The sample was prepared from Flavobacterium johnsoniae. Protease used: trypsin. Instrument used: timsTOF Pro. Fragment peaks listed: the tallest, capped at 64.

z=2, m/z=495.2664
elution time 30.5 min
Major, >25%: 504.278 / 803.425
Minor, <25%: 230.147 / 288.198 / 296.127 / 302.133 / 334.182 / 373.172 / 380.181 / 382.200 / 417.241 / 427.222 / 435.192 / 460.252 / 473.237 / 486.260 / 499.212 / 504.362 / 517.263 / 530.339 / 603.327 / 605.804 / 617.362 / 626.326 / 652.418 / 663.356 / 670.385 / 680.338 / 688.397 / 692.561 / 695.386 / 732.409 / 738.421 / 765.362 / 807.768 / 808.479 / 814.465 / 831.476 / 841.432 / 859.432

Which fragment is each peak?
{"y3 +ELR": 417.241, "y4 +S": 504.278, "y5 +L": 617.362, "y6 +A": 688.397, "y7 +D": 803.425, "b3 +SVD": 302.133, "b4 +A": 373.172, "b5 +L": 486.260, "y6-H2O": 670.385}

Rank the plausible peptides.
SVDALSELR [0.99]

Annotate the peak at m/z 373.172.
The ion b4 accounts for m/z 373.172: the first 4 residues (SVDA), charge 1+.

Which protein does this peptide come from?
Nicotinate phosphoribosyltransferase (pncB, A0A1M5P343), residues 68 to 76.